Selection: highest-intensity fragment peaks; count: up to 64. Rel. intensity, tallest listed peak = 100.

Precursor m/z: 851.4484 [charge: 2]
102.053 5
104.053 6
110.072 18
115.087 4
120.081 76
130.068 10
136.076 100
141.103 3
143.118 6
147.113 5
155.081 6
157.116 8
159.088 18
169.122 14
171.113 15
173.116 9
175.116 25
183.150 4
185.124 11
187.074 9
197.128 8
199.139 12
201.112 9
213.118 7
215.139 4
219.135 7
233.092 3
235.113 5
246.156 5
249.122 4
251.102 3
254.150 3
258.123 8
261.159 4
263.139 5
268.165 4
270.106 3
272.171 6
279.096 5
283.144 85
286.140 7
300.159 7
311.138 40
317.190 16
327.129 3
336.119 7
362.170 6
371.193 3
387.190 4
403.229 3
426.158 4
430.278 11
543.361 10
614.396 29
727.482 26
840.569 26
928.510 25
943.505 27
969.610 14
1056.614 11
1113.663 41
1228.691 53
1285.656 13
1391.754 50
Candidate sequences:
1) YFYDGSELLALIAAR	very strong
Modified residues: none | Calculated mass: 1700.8774 Da | Matched intensity: 64% | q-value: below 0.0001 | Protein match: Spectrin beta chain (SPTB, A0A8V0ZJ21)
Assigned peaks: 136.076 (immonium Y), 283.144 (a_2), 120.081 (immonium F), 1228.691 (y_12), 1391.754 (y_13), 1113.663 (y_11), 311.138 (b_2), 614.396 (y_6), 727.482 (y_7), 840.569 (y_8), 175.116 (y_1), 317.190 (y_3), 969.610 (y_9), 430.278 (y_4), 543.361 (y_5), 336.119 (internal-YDG), 246.156 (y_2), 279.096 (internal-YD), 102.053 (immonium E), 387.190 (internal-GSEL), 251.102 (internal-YD-CO)

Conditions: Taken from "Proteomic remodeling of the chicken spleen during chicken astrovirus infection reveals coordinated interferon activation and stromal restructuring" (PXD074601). The analysed material came from Gallus gallus. Sample details: strain: specific-pathogen-free White Leghorn; material: spleen; time: 4 days post-infection. Peptides were produced with trypsin as the protease. Instrument of acquisition: Q Exactive.